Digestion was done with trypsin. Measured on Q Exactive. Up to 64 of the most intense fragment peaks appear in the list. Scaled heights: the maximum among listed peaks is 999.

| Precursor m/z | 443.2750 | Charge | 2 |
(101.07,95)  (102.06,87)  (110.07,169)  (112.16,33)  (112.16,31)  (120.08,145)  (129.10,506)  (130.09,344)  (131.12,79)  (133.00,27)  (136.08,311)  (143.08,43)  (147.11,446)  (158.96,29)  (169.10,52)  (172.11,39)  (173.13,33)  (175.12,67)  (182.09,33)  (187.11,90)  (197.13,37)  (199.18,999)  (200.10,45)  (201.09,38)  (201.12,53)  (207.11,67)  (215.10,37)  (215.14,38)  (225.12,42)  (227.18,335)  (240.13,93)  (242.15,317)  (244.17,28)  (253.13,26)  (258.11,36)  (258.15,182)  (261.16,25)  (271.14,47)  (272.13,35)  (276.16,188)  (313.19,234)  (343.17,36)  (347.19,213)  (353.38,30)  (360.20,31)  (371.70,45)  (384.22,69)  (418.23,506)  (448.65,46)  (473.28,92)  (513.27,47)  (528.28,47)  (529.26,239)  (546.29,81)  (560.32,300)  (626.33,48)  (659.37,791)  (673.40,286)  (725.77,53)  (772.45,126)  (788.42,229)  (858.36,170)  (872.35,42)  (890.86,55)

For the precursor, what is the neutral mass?
The calculation (m/z − 1.00728) × 2 returns 884.535 Da.

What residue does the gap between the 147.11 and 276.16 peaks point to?
With a residue mass of 129.04, glutamate (E) matches the gap of 129.05.

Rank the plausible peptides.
{"LLLQAAEK": 0.98}

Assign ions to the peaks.
199.18 = a2, 659.37 = y6, 129.10 = y1-H2O, 418.23 = y4, 147.11 = y1, 130.09 = y1-NH3, 227.18 = b2, 242.15 = internal-LQ, 529.26 = y5-NH3, 313.19 = internal-LQA, 347.19 = y3, 276.16 = y2, 258.15 = y2-H2O, 772.45 = y7, 101.07 = immonium Q, 102.06 = immonium E, 546.29 = y5, 384.22 = internal-LQAA, 528.28 = y5-H2O, 271.14 = internal-QAA, 200.10 = internal-QA, 143.08 = internal-AA, 172.11 = internal-QA-CO, 201.09 = internal-AE, 272.13 = internal-AAE
Likely interfering peptide: VDLSINAR/2 at m/z 444.25, with 175.12 = y1, 215.10 = b2, 360.20 = y3, 473.28 = y4, 560.32 = y5, 673.40 = y6, 788.42 = y7